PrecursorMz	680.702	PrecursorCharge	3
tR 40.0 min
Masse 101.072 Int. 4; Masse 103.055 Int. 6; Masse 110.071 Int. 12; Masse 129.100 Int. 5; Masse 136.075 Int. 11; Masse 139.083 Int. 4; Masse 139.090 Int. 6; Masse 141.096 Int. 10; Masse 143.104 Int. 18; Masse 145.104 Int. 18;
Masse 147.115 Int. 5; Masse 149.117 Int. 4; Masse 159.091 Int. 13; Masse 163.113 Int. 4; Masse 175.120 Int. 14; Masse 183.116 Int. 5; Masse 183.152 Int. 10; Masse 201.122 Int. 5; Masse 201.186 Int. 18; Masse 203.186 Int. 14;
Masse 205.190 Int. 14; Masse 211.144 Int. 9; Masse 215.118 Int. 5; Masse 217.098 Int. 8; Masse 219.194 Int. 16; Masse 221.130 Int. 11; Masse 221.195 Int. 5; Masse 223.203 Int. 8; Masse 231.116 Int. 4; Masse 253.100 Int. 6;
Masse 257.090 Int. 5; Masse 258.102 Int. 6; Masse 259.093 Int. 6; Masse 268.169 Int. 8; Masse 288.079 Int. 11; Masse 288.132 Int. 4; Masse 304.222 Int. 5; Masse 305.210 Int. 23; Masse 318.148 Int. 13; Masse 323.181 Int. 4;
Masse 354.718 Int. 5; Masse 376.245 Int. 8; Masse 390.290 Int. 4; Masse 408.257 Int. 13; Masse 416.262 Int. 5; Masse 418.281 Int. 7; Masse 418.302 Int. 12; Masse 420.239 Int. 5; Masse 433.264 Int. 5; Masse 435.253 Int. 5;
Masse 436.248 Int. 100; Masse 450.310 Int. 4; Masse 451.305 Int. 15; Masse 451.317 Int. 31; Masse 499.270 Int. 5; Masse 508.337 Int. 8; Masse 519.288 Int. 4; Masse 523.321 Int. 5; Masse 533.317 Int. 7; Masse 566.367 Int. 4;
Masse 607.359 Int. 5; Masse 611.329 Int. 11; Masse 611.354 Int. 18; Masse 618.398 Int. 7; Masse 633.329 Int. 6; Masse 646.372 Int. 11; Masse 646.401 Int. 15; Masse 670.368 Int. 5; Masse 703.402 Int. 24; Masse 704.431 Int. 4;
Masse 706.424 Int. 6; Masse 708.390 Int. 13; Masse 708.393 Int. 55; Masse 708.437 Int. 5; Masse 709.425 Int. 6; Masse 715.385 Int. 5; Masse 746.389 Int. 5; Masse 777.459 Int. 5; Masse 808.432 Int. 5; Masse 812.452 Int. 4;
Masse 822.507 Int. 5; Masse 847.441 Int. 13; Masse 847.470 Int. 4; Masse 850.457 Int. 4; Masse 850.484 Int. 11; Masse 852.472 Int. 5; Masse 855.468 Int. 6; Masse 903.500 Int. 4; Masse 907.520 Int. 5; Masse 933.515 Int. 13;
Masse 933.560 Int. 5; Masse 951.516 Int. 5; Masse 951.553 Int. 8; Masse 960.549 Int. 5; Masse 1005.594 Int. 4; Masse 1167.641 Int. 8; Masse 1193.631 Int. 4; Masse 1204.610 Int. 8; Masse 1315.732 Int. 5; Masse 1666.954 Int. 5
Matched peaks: 305.21 [tag ion] | 408.26 [a1] | 436.25 [b1] | 451.32 [y1] | 611.35 [y2] | 618.40 [a3] | 646.40 [b3] | 703.40 [b4] | 708.39 [y3] | 850.48 [b5] | 855.47 [y4] | 933.52 [b6-18] | 951.52 [b6]
Assignment: [+304.2054]-MPLGFTFSFPC[+57.0215]K[+304.2054] (confident)
Modifications: an iTRAQ 8-plex tag on the N-terminus, carbamidomethylation on C11 and an iTRAQ 8-plex tag on K12
Intensity explained: 34%
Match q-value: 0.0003
Taxon: Felis catus
Order taken from the database: P2-L3, F7-S8

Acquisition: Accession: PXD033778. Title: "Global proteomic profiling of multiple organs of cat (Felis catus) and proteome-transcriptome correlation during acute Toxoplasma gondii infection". Derived from Felis catus. Sample details: time: 7 days post-infection. Digestion of the proteins employed trypsin. Which instrument? TripleTOF 5600.